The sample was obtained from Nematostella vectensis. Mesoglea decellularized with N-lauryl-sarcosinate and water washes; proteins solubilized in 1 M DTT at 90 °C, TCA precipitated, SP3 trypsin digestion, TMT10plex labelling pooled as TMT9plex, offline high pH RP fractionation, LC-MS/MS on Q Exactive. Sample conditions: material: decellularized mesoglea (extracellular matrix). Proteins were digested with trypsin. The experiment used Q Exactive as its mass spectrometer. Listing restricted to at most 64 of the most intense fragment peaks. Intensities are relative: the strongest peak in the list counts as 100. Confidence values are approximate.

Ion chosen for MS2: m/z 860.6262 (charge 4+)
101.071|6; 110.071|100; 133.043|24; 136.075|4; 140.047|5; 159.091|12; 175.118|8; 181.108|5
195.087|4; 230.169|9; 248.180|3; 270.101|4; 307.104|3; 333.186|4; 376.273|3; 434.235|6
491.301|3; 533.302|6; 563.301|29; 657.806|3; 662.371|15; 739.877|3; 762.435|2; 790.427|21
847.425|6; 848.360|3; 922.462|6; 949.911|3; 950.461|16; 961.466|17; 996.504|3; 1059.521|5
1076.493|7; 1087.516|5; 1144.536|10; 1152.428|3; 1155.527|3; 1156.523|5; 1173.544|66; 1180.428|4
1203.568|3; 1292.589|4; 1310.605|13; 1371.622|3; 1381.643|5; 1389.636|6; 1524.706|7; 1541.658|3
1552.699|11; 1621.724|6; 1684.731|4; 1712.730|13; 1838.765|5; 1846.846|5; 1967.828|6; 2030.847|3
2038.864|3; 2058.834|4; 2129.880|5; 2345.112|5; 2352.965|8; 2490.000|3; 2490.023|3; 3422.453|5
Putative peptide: [TMT6plex]-FADVQC[Carbamidomethyl]HGSTGYC[Carbamidomethyl]WC[Carbamidomethyl]AHPDNGQEVTGTR
Probability: 0.99
Could also be: n/a
Modified residues: a TMT 6/10/11-plex tag on the N-terminus, carbamidomethylation on C6, carbamidomethylation on C13 and carbamidomethylation on C15; Calculated monoisotopic mass: 3438.4767 Da; Mass error: -0.3 ppm; Bond coverage: 20 of 27; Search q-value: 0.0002; Source protein: Thyroglobulin type-1 domain-containing protein (NEMVEDRAFT_v1g113598, A7SCV6); Position in protein: 86-113; Taxon: Nematostella vectensis; Observed mass: 3438.476 Da; Residues the ladder does not order: F1-D3, S9-G11, G21-E23, G26-T27
Peak identities:
101.071|6 = imm(Q); 110.071|100 = imm(H); 133.043|24 = imm(C(cam)); 136.075|4 = imm(Y); 140.047|5 = ?; 159.091|12 = imm(W); 175.118|8 = y1; 181.108|5 = ?
195.087|4 = int HG; 230.169|9 = cleaved tag; 248.180|3 = ?; 270.101|4 = ?; 307.104|3 = ?; 333.186|4 = y3; 376.273|3 = ?; 434.235|6 = y4
491.301|3 = ?; 533.302|6 = y5; 563.301|29 = b3; 657.806|3 = b10-H2O++; 662.371|15 = b4; 739.877|3 = ?; 762.435|2 = a5; 790.427|21 = b5
847.425|6 = y8; 848.360|3 = b13-NH3++; 922.462|6 = a6; 949.911|3 = b14++; 950.461|16 = b6; 961.466|17 = y9; 996.504|3 = ?; 1059.521|5 = a7
1076.493|7 = y10; 1087.516|5 = b7; 1144.536|10 = b8; 1152.428|3 = ?; 1155.527|3 = y11-H2O; 1156.523|5 = y11-NH3; 1173.544|66 = y11; 1180.428|4 = ?
1203.568|3 = ?; 1292.589|4 = y12-H2O; 1310.605|13 = y12; 1371.622|3 = b11-H2O; 1381.643|5 = y13; 1389.636|6 = b11; 1524.706|7 = a12; 1541.658|3 = y14
1552.699|11 = b12; 1621.724|6 = ?; 1684.731|4 = a13; 1712.730|13 = b13; 1838.765|5 = ?; 1846.846|5 = ?; 1967.828|6 = ?; 2030.847|3 = a15
2038.864|3 = ?; 2058.834|4 = b15; 2129.880|5 = b16; 2345.112|5 = ?; 2352.965|8 = y21; 2490.000|3 = ?; 2490.023|3 = y22; 3422.453|5 = ?